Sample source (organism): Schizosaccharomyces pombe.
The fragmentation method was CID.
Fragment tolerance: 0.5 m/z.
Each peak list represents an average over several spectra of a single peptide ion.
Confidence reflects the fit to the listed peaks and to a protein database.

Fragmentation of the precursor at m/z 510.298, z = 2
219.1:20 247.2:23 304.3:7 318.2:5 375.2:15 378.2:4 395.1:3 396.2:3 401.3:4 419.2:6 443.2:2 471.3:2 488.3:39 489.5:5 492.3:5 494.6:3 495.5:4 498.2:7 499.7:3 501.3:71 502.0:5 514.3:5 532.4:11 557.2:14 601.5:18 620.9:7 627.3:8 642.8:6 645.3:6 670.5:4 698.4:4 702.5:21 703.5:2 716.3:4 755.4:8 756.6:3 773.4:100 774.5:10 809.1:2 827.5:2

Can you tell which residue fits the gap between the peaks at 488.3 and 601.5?
The interval measures 113.2 and matches leucine or isoleucine (L/I), residue mass 113.1.

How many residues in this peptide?
Residue count: 9.

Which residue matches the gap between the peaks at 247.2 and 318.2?
A gap of 71.0 fits alanine (A), residue mass 71.0.

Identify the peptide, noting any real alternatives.
- FVATIIAER: near certain

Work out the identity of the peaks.
219.1 = a2, 247.2 = b2, 304.3 = y2, 318.2 = b3, 375.2 = y3, 401.3 = b4-H2O, 419.2 = b4, 471.3 = y4-NH3, 488.3 = y4, 501.3 = p-H2O++, 514.3 = b5-H2O, 532.4 = b5, 601.5 = y5, 627.3 = b6-H2O, 645.3 = b6, 698.4 = b7-H2O, 702.5 = y6, 703.5 = y6 isotope, 755.4 = y7-H2O, 756.6 = y7-H2O isotope, 773.4 = y7, 774.5 = y7 isotope, 827.5 = b8-H2O

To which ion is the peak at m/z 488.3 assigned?
m/z 488.3 is assigned as y4, that is, the last 4 residues (IAER), charge 1+.

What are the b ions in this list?
b2, b3, b4, b5 and b6.